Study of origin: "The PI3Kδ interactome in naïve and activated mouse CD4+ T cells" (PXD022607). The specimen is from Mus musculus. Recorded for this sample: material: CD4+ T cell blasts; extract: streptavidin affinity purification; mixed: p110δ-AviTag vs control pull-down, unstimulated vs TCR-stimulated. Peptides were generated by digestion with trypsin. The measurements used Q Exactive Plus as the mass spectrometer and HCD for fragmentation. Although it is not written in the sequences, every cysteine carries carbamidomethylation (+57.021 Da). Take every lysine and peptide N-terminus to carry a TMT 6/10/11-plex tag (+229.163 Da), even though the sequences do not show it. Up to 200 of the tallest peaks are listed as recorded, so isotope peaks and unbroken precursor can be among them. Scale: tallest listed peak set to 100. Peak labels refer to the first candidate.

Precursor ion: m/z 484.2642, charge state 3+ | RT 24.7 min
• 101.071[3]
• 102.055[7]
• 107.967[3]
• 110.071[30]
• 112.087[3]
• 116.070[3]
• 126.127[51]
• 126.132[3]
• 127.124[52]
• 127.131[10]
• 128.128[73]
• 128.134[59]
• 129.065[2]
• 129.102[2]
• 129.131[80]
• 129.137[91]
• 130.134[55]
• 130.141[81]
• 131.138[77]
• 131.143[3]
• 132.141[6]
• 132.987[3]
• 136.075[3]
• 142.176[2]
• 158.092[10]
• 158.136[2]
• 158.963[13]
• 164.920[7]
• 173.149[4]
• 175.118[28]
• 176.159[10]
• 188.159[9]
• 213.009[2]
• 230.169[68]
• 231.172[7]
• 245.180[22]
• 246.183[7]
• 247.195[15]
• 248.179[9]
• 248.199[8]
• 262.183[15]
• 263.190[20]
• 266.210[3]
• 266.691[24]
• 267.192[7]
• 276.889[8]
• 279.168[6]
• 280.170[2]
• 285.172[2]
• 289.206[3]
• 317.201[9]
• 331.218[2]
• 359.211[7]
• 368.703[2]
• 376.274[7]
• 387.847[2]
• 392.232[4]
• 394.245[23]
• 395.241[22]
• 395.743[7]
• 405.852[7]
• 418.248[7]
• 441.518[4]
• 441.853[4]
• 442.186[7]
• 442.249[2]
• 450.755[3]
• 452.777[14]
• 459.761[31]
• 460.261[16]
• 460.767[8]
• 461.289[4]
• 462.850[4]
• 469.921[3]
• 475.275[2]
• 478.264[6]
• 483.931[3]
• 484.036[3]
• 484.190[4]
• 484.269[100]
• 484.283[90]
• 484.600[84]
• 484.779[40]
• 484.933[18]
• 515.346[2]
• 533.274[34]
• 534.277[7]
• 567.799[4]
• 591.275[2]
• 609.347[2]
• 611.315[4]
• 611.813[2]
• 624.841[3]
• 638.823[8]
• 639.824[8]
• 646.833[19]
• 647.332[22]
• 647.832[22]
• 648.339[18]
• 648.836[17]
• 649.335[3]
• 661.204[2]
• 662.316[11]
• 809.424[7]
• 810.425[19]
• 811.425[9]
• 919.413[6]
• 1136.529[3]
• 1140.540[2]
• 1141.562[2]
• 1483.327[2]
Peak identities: 101.071: imm. Q; 102.055: imm. E; 112.087: imm. R-17; 126.127: tag reporter; 126.132: tag reporter; 127.124: tag reporter; 127.131: tag reporter; 128.128: tag reporter; 128.134: tag reporter; 129.131: tag reporter; 129.137: tag reporter; 130.134: tag reporter; 130.141: tag reporter; 131.138: tag reporter; 131.143: tag reporter; 132.141: tag reporter M+1; 158.092: y1-17; 175.118: y1; 230.169: intact tag; 231.172: intact tag M+1; 266.691: y2^2; 267.192: y2^2 M+1; 289.206: a1; 317.201: b1; 395.241: y4^2; 395.743: y4^2 M+1; 418.248: b2; 450.755: y5-18^2; 459.761: y5^2; 460.261: y5^2 M+1; 460.767: y5^2 M+2; 478.264: precursor-18^3; 484.269: precursor^3; 484.600: precursor^3 M+1; 484.933: precursor^3 M+2; 515.346: y2-17; 533.274: b3; 534.277: b3 M+1; 567.799: y7^2; 662.316: b4; 919.413: b6
Candidate sequences:
* STDEQEKR [confident]
Calculated mass: 1449.7829 Da | Explained intensity: 65% | Backbone bonds with an ion: 6 of 7 | From protein: Serine-protein kinase ATM (Atm, Q62388) | Position in protein: 1972-1979 | Stretches of unproven order: Q5-E6